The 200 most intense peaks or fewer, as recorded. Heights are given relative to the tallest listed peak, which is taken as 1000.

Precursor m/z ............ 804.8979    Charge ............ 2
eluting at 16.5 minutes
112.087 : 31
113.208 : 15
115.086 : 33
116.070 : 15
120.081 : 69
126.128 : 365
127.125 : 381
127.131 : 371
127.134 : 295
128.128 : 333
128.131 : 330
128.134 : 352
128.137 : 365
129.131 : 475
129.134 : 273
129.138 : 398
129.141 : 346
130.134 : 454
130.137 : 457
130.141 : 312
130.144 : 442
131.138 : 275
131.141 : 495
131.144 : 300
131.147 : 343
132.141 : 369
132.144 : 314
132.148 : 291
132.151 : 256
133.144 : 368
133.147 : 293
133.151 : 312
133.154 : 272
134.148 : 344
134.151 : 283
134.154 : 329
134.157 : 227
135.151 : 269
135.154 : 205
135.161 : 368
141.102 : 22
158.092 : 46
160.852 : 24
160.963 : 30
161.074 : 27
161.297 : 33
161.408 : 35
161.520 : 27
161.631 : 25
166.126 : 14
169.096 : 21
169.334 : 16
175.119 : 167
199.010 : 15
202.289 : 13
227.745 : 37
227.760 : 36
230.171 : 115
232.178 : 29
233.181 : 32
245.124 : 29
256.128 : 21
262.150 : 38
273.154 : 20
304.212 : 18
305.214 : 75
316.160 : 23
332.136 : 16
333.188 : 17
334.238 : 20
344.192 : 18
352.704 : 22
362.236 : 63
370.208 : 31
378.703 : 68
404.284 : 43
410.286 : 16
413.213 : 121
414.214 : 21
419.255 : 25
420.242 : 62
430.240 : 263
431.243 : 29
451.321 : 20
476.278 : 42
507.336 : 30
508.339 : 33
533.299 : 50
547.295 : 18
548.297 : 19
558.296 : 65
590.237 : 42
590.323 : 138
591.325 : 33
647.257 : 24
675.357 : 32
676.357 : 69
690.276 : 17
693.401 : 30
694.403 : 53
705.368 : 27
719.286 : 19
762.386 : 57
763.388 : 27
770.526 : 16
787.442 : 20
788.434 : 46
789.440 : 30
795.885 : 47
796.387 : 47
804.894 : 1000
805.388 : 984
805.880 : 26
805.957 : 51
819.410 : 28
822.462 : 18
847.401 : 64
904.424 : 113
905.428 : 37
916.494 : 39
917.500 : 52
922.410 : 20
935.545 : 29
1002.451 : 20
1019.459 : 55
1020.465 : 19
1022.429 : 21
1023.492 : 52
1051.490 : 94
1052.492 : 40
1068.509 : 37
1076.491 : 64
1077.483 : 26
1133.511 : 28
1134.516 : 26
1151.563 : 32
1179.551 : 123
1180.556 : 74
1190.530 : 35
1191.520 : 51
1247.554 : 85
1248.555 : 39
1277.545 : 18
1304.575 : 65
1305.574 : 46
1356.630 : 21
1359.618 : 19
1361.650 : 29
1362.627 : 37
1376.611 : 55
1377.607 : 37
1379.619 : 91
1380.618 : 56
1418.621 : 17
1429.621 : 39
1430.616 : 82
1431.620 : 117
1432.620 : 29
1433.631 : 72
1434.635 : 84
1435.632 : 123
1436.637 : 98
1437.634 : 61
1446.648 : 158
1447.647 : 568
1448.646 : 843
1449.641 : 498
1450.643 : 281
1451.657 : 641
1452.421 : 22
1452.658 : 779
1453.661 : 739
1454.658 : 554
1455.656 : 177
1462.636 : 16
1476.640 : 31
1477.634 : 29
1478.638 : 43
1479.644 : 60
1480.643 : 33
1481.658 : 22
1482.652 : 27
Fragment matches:
mz,ion
175.12,y1 +R
262.15,y2 +S
333.19,y3 +A
430.24,y4 +P
558.30,y5 +Q
705.37,y6 +F
762.39,y7 +G
922.41,y8 +C(cam)
1019.46,y9 +P
1076.49,y10 +G
1133.51,y11 +G
1190.53,y12 +G
1247.55,y13 +G
362.24,b1 +(tmtpro)-G
419.26,b2 +G
476.28,b3 +G
533.30,b4 +G
590.32,b5 +G
847.40,b7 +PC(cam)
904.42,b8 +G
1051.49,b9 +F
1179.55,b10 +Q
158.09,y1-NH3
245.12,y2-NH3
316.16,y3-NH3
413.21,y4-NH3
1002.45,y9-NH3
334.24,a1
819.41,a7
1023.49,a9
795.89,precursor-H2O 2+
804.89,precursor 2+
256.13,int. PAS
590.24,int. PC(cam)GFQ
112.09,immonium R-NH3
120.08,immonium F
305.21,intact tag
126.13,reporter ion
127.13,reporter ion
127.13,reporter ion
127.13,reporter ion
128.13,reporter ion
128.13,reporter ion
128.13,reporter ion
128.14,reporter ion
129.13,reporter ion
129.13,reporter ion
129.14,reporter ion
129.14,reporter ion
130.13,reporter ion
130.14,reporter ion
130.14,reporter ion
130.14,reporter ion
131.14,reporter ion
131.14,reporter ion
131.14,reporter ion
131.15,reporter ion
132.14,reporter ion
132.14,reporter ion
132.15,reporter ion
132.15,reporter ion
133.14,reporter ion
133.15,reporter ion
133.15,reporter ion
133.15,reporter ion
134.15,reporter ion
134.15,reporter ion
134.15,reporter ion
134.16,reporter ion
135.15,reporter ion
135.15,reporter ion
135.16,reporter ion
414.21,y4-NH3 isotope
431.24,y4 isotope
591.33,b5 isotope
763.39,y7 isotope
796.39,precursor-H2O 2+ isotope
905.43,b8 isotope
1020.47,y9 isotope
1052.49,b9 isotope
1134.52,y11 isotope
1180.56,b10 isotope
1248.56,y13 isotope
Possible identities:
#1 (tmtpro)-GGGGGPC(cam)GFQPASR, 0.99
Intensity explained: 62%; Cleavages seen: 13 of 13; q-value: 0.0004; Protein match: Transcriptional regulator protein Pur-beta (PURB, Q96QR8); Order not shown by the fragments: none

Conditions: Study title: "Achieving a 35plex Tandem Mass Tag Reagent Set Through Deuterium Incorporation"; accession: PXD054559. Taxonomy: Homo sapiens. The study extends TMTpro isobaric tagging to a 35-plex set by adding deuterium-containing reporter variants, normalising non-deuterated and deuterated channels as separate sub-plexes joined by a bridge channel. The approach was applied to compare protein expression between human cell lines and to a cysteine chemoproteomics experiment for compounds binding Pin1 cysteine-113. Sample details: material: cells. Protease used: trypsin. Which fragmentation method? HCD.